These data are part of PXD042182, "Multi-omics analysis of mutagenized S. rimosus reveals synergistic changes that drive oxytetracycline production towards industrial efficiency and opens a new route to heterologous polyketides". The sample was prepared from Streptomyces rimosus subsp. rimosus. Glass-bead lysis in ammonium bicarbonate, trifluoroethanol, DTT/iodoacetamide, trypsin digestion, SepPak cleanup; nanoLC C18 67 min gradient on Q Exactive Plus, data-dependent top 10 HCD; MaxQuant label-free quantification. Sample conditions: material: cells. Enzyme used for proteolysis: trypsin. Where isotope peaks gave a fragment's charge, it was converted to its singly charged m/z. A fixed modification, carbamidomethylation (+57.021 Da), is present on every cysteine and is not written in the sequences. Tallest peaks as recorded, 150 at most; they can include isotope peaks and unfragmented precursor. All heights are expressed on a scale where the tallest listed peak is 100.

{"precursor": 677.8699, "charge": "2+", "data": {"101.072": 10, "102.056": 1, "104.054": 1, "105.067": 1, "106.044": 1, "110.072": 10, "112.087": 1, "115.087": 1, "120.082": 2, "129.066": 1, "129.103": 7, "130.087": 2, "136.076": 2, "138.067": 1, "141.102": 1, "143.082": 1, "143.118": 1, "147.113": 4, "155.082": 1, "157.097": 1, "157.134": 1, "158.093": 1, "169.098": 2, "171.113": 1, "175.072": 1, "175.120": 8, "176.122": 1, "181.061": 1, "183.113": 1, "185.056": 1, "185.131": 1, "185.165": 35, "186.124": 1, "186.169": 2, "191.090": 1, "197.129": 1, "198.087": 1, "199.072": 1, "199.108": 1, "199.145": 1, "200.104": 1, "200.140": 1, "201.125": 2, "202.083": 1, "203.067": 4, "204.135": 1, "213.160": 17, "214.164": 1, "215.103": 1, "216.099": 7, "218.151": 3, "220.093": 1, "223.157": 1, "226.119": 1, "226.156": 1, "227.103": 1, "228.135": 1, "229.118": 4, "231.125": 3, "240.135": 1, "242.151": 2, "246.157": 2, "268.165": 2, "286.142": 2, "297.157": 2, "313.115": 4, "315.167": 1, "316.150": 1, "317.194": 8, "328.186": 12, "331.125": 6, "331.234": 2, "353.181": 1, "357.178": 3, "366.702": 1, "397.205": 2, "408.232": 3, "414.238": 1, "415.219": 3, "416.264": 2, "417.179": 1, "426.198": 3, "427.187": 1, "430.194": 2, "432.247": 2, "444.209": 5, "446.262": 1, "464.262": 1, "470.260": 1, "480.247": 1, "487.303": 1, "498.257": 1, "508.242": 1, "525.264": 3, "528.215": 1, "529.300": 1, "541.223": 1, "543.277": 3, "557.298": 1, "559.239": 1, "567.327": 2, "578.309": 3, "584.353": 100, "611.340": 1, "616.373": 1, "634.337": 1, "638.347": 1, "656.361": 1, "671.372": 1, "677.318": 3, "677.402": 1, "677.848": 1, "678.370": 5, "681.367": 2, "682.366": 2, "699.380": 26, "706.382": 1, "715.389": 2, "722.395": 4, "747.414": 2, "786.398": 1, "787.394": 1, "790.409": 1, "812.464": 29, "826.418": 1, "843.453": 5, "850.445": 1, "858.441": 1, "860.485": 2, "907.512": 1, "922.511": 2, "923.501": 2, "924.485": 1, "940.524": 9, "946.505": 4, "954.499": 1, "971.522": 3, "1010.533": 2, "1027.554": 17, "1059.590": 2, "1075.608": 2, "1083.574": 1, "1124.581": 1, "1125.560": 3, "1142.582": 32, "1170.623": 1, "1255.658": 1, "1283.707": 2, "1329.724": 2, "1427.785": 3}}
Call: VLDSQLDPAVAAR
ID confidence: 99%
Monoisotopic mass: 1353.7252 Da; Precursor error: +0.0 ppm; Bonds covered: 12 of 12; From protein: Phosphoribosyl-AMP cyclohydrolase (hisI, A0ABY3ZDQ1); Protein positions: 5-17; Species: Streptomyces rimosus; Residues the ladder does not order: none
Assigned peaks: 101.072 is Imm-Q, 112.087 is Imm-R-NH3, 115.087 is internal-AA-CO, 141.102 is internal-PA-CO, 143.082 is internal-AA, 143.118 is internal-AV-CO, 158.093 is y1-NH3, 169.098 is internal-PA, 171.113 is internal-AV, 175.072 is internal-DS-CO, 175.120 is y1, 176.122 is y1 isotope, 185.056 is internal-DS-H2O, 185.165 is a2, 186.169 is a2 isotope, 198.087 is internal-SQ-H2O, 201.125 is internal-LD-CO, 203.067 is internal-DS, 213.160 is b2, 214.164 is b2 isotope, 216.099 is internal-SQ, 229.118 is internal-LD, 242.151 is internal-QL, 246.157 is y2, 268.165 is internal-PAV, 313.115 is internal-DSQ-H2O, 316.150 is internal-LDS, 317.194 is y3, 328.186 is b3, 331.125 is internal-DSQ, 357.178 is internal-QLD, 397.205 is b4-H2O, 415.219 is b4, 416.264 is y4, 444.209 is internal-LDSQ, 487.303 is y5, 525.264 is b5-H2O, 543.277 is b5, 567.327 is y6-NH3, 584.353 is y6, 638.347 is b6-H2O, 656.361 is b6, 681.367 is y7-H2O, 699.380 is y7, 812.464 is y8, 922.511 is y9-H2O, 923.501 is y9-NH3, 940.524 is y9, 1010.533 is y10-NH3, 1027.554 is y10, 1124.581 is y11-H2O, 1125.560 is y11-NH3, 1142.582 is y11, 1255.658 is y12